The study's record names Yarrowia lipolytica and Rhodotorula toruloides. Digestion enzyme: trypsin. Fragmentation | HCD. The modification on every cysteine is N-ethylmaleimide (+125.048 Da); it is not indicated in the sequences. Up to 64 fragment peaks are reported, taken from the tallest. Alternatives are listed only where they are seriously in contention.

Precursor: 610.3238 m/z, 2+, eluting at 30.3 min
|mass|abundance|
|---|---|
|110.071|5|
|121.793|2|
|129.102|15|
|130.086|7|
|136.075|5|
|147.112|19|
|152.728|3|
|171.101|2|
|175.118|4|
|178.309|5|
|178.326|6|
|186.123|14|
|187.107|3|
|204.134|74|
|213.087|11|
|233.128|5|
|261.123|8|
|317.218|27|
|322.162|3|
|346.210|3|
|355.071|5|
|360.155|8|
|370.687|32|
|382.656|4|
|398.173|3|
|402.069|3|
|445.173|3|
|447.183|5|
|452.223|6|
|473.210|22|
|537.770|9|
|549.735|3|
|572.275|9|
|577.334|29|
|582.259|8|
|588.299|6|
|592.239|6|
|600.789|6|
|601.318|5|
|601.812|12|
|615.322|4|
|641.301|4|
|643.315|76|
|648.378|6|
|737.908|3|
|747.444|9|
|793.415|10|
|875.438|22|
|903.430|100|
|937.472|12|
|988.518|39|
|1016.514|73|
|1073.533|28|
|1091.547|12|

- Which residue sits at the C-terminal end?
  Residue: lysine (K).

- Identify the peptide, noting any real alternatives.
  RNSDVAPYIGK [99%]

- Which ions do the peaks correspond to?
  y1-H2O: 129.102
y1-NH3: 130.086
Y immonium: 136.075
y1: 147.112
y2-H2O: 186.123
y2-NH3: 187.107
y2: 204.134
PY-CO internal: 233.128
PY internal: 261.123
y3: 317.218
b6^2: 322.162
b7^2: 370.687
b8^2: 452.223
b4: 473.210
b5: 572.275
y5: 577.334
p-H2O^2: 601.318
p-NH3^2: 601.812
a6: 615.322
b6: 643.315
y7: 747.444
a8: 875.438
b8: 903.430
a9: 988.518
b9: 1016.514
b10: 1073.533

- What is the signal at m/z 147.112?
  The ion y1 gives the peak at m/z 147.112; it corresponds to the last residue (K), charge 1+.